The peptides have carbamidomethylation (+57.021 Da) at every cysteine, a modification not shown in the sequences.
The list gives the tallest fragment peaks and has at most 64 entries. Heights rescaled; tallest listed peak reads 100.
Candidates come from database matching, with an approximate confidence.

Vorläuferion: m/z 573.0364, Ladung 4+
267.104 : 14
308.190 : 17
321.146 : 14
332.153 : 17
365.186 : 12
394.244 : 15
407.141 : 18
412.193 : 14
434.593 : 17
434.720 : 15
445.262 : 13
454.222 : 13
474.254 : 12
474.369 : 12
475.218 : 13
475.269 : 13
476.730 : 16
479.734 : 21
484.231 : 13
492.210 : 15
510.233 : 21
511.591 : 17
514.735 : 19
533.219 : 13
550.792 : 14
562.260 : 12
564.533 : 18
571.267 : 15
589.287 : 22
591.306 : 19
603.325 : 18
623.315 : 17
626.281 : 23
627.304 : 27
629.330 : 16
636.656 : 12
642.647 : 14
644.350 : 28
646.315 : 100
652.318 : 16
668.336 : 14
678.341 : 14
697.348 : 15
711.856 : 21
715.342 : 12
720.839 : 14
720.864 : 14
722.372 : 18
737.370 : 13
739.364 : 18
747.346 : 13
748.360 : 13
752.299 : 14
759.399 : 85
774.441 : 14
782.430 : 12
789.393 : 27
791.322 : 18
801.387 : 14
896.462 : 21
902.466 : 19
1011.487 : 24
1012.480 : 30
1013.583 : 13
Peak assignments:
- y5, 589.287
- y6 +G, 646.315
- y7 +L, 759.399
- y8 +H, 896.462
- y9 +N(deam), 1011.487
- y11²⁺ +IE, 627.304
- b6, 737.370
- b12²⁺, 697.348
- y10-NH3²⁺, 562.260
- y12-NH3²⁺, 668.336
- y13-NH3²⁺, 711.856
- int(HEDK), 510.233
Interpretation: NLHEDKLSVIEN(deam)HLGDLEGR - more likely than not
Neutral mass: 2288.116 Da

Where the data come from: The sample originates from Mus musculus. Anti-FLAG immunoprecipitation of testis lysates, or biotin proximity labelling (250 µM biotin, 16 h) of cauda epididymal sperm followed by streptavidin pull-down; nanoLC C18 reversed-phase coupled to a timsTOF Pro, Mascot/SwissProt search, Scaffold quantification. Proteins were subjected to digestion with trypsin.